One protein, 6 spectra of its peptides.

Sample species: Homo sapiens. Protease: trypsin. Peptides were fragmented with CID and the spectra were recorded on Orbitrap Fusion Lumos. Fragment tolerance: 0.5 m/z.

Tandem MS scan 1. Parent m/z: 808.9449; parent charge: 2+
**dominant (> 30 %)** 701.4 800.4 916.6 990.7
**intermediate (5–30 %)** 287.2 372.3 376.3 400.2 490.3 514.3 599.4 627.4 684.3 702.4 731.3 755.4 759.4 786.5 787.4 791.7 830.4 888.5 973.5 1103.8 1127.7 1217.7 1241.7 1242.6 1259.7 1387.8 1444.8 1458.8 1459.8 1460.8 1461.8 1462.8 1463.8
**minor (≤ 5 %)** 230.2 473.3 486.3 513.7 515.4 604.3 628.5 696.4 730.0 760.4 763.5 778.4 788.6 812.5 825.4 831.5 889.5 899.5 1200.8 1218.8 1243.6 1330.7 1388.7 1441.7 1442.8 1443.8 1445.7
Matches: {"[TMT6plex]-GLNLC[Carbamidomethyl]EPNNK[TMT6plex]": "near certain"}
Interpreted peaks: 287.2 -> b1, 372.3 -> a2, 376.3 -> y1, 400.2 -> b2, 473.3 -> y2-NH3, 486.3 -> a3, 490.3 -> y2, 514.3 -> b3, 515.4 -> b3 isotope, 599.4 -> a4, 604.3 -> y3, 627.4 -> b4, 628.5 -> b4 isotope, 684.3 -> y4-NH3, 701.4 -> y4, 702.4 -> y4 isotope, 759.4 -> a5, 787.4 -> b5, 800.4 -> parent-H2O^2+, 812.5 -> y5-H2O, 830.4 -> y5, 831.5 -> y5 isotope, 888.5 -> a6, 899.5 -> b6-NH3, 916.6 -> b6, 973.5 -> y6-NH3, 990.7 -> y6, 1127.7 -> b8, 1217.7 -> y8, 1218.8 -> y8 isotope, 1241.7 -> b9, 1330.7 -> y9

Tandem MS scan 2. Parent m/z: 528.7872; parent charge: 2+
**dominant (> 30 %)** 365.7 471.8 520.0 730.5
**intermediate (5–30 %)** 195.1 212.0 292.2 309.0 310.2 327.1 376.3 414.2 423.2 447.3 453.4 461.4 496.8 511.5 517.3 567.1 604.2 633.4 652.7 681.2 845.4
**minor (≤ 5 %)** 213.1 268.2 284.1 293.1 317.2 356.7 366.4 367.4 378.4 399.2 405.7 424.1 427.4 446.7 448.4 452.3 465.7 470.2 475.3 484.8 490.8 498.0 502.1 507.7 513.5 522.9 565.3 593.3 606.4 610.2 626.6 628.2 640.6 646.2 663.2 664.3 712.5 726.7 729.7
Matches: {"NPDPWAK[TMT6plex]": "near certain"}
Interpreted peaks: 195.1 -> b2-NH3, 212.0 -> b2, 309.0 -> b3-H2O, 310.2 -> b3-NH3, 327.1 -> b3, 365.7 -> y4^2+, 376.3 -> y1, 423.2 -> y5^2+, 447.3 -> y2, 448.4 -> y2 isotope, 471.8 -> y6^2+, 520.0 -> parent-H2O^2+, 593.3 -> b5-NH3, 610.2 -> b5, 633.4 -> y3, 664.3 -> b6-NH3, 681.2 -> b6, 730.5 -> y4, 845.4 -> y5

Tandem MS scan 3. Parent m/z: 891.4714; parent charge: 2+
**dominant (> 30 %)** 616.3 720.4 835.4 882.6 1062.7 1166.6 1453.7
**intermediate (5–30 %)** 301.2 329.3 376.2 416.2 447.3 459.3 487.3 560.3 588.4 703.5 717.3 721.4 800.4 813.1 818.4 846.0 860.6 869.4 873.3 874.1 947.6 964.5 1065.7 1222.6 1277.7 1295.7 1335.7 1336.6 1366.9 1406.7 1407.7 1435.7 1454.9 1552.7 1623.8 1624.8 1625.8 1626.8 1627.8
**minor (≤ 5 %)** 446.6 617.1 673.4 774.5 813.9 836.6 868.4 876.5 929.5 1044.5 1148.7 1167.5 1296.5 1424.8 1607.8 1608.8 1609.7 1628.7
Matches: {"[TMT6plex]-VSAETTEDC[Carbamidomethyl]IAK[TMT6plex]": "near certain"}
Interpreted peaks: 301.2 -> a1, 329.3 -> b1, 376.2 -> y1, 416.2 -> b2, 447.3 -> y2, 459.3 -> a3, 487.3 -> b3, 560.3 -> y3, 588.4 -> a4, 616.3 -> b4, 617.1 -> b4 isotope, 703.5 -> y4-NH3, 717.3 -> b5, 720.4 -> y4, 721.4 -> y4 isotope, 800.4 -> b6-H2O, 818.4 -> b6, 835.4 -> y5, 836.6 -> y5 isotope, 882.6 -> parent-H2O^2+, 929.5 -> b7-H2O, 947.6 -> b7, 964.5 -> y6, 1044.5 -> b8-H2O, 1062.7 -> b8, 1065.7 -> y7, 1148.7 -> y8-H2O, 1166.6 -> y8, 1167.5 -> y8 isotope, 1222.6 -> b9, 1277.7 -> y9-H2O, 1295.7 -> y9, 1296.5 -> y9 isotope, 1335.7 -> b10, 1336.6 -> b10 isotope, 1366.9 -> y10, 1406.7 -> b11, 1407.7 -> b11 isotope, 1435.7 -> y11-H2O, 1453.7 -> y11, 1454.9 -> y11 isotope

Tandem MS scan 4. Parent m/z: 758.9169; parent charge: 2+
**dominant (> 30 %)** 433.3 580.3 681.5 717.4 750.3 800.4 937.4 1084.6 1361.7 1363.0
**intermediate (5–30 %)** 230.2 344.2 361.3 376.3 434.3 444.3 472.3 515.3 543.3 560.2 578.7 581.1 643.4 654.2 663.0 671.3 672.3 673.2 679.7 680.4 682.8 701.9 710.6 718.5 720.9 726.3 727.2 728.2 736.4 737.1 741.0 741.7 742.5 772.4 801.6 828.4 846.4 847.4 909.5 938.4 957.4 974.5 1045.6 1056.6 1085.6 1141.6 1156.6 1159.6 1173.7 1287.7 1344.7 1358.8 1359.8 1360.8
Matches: {"[TMT6plex]-NQAQEHFGK[TMT6plex]": "near certain"}
Interpreted peaks: 344.2 -> b1, 376.3 -> y1, 433.3 -> y2, 434.3 -> y2 isotope, 444.3 -> a2, 472.3 -> b2, 515.3 -> a3, 543.3 -> b3, 580.3 -> y3, 581.1 -> y3 isotope, 643.4 -> a4, 654.2 -> b4-NH3, 671.3 -> b4, 672.3 -> b4 isotope, 717.4 -> y4, 718.5 -> y4 isotope, 750.3 -> parent-H2O^2+, 772.4 -> a5, 800.4 -> b5, 801.6 -> b5 isotope, 828.4 -> y5-H2O, 846.4 -> y5, 847.4 -> y5 isotope, 937.4 -> b6, 938.4 -> b6 isotope, 957.4 -> y6-NH3, 974.5 -> y6, 1045.6 -> y7, 1056.6 -> a7, 1084.6 -> b7, 1085.6 -> b7 isotope, 1141.6 -> b8, 1156.6 -> y8-NH3, 1173.7 -> y8

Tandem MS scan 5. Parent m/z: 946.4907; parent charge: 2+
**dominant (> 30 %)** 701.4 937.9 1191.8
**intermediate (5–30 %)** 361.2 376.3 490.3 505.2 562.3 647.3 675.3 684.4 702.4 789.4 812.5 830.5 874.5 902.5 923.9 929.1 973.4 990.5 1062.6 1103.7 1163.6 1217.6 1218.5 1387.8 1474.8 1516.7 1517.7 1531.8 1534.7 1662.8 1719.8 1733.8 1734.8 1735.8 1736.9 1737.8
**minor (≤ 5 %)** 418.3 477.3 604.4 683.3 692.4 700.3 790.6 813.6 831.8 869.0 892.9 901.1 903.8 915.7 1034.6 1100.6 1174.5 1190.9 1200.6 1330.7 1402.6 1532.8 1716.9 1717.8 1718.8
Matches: {"[TMT6plex]-MGSGLNLC[Carbamidomethyl]EPNNK[TMT6plex]": "near certain"}
Interpreted peaks: 361.2 -> b1, 376.3 -> y1, 418.3 -> b2, 477.3 -> a3, 490.3 -> y2, 505.2 -> b3, 562.3 -> b4, 604.4 -> y3, 647.3 -> a5, 675.3 -> b5, 683.3 -> y4-H2O, 684.4 -> y4-NH3, 701.4 -> y4, 702.4 -> y4 isotope, 789.4 -> b6, 812.5 -> y5-H2O, 813.6 -> y5-H2O isotope, 830.5 -> y5, 874.5 -> a7, 902.5 -> b7, 937.9 -> parent-H2O^2+, 973.4 -> y6-NH3, 990.5 -> y6, 1062.6 -> b8, 1103.7 -> y7, 1163.6 -> a9, 1174.5 -> b9-NH3, 1191.8 -> b9, 1200.6 -> y8-NH3, 1217.6 -> y8, 1218.5 -> y8 isotope, 1330.7 -> y9, 1387.8 -> y10, 1402.6 -> b11, 1474.8 -> y11, 1516.7 -> b12, 1531.8 -> y12, 1532.8 -> y12 isotope

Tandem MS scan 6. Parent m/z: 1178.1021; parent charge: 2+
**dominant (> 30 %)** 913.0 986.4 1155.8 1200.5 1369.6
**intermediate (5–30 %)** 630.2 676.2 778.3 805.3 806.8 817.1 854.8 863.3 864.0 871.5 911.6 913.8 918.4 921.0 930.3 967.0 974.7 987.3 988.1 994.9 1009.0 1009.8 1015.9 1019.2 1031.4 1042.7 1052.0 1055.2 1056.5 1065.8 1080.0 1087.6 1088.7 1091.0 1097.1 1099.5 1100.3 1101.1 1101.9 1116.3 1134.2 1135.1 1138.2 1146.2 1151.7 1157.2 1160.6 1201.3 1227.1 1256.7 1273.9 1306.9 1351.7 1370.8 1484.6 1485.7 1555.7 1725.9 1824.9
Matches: {"[TMT6plex]-AIAANEADAVTLDAGLVYDAY": "near certain"}
Interpreted peaks: 630.2 -> y5, 871.5 -> y8, 986.4 -> y9, 987.3 -> y9 isotope, 1056.5 -> b9, 1099.5 -> y10, 1155.8 -> b10, 1200.5 -> y11, 1201.3 -> y11 isotope, 1256.7 -> b11, 1351.7 -> b12-H2O, 1369.6 -> b12, 1484.6 -> b13, 1555.7 -> b14, 1725.9 -> b16, 1824.9 -> b17

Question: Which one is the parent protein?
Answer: Serotransferrin (TF, P02787).

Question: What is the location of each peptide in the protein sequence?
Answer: AIAANEADAVTLDAGLVYDAY (70-90), NQAQEHFGK (287-295), VSAETTEDCIAK (388-399), MGSGLNLCEPNNK (518-530), GLNLCEPNNK (521-530), NPDPWAK (565-571).

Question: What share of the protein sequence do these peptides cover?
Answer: Coverage by residue: 62 of 698 (9%).